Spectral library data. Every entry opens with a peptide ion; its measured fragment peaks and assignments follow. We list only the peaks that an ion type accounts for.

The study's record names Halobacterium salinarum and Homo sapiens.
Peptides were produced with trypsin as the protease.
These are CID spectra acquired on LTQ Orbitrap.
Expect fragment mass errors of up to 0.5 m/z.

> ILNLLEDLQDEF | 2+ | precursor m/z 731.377
* 410.11[768] "y3"
* 454.20[550] "b4"
* 520.03[555] "y4-18"
* 538.12[1344] "y4"
* 567.19[1561] "b5"
* 651.11[928] "y5"
* 679.25[591] "b6-17"
* 696.19[10000] "b6"
* 748.29[585] "y6-18"
* 766.06[7881] "y6"
* 811.19[1219] "b7"
* 877.30[454] "y7-18"
* 895.21[2878] "y7"
* 906.47[313] "b8-18"
* 907.32[810] "b8-17"
* 924.20[2690] "b8"
* 1008.19[1609] "y8"
* 1035.49[390] "b9-17"
* 1052.25[3694] "b9"
* 1121.48[840] "y9"
* 1167.43[1201] "b10"
* 1279.39[311] "b11-17"
* 1296.36[3945] "b11"
Confidence: almost certain, 99%

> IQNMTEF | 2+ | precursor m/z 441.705
* 166.00[3086] "y1"
* 242.07[203] "b2"
* 277.03[621] "y2-18"
* 295.03[754] "y2"
* 396.05[2183] "y3"
* 432.56[4749] "p-18^2+"
* 487.03[3955] "b4"
* 570.08[242] "b5-18"
* 588.11[1337] "b5"
* 699.15[653] "b6-18"
* 700.08[745] "b6-17"
* 717.10[10000] "b6"
Confidence: highly likely, 95%